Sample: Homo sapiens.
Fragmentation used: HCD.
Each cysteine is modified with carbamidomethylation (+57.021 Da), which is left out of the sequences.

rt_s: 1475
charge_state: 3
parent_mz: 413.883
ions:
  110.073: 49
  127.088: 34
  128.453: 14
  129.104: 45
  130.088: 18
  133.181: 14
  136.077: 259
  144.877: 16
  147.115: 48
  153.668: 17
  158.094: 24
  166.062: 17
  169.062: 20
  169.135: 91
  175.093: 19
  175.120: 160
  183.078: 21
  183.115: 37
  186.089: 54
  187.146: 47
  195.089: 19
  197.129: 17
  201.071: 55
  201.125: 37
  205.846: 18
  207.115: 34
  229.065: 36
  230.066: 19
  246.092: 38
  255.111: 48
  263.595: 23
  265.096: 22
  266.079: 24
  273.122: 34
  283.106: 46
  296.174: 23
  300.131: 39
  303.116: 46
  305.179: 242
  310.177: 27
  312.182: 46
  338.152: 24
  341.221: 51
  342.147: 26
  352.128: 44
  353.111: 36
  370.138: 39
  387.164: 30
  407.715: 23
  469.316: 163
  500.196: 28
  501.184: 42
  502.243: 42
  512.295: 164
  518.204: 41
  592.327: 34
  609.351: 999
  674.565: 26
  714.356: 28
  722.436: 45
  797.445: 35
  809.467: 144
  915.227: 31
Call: MNGQSLPVTHR
How sure: secure, 99%
Monoisotopic mass: 1238.6190 Da | Intensity explained: 65% | Bond coverage: 9 of 10 | Precursor neutral mass: 1238.627 Da
Identified fragments: y5 at 609.351, y5(2+) at 305.179, y4 at 512.295, y1 at 175.120, y7 at 809.467, int PV-CO at 169.135, int GQ at 186.089, H immonium at 110.073, int GQS-H2O at 255.111, y2 at 312.182, b3 at 303.116, y6 at 722.436, b5-NH3 at 501.184, b5 at 518.204, int NGQ at 300.131, b2 at 246.092, int SL at 201.125, int SL-H2O at 183.115, b2-NH3 at 229.065, y3(2+) at 207.115, int GQS at 273.122, y5-NH3 at 592.327, int NGQS at 387.164, b5-H2O at 500.196, y1-NH3 at 158.094, y5-H2O(2+) at 296.174, int PV at 197.129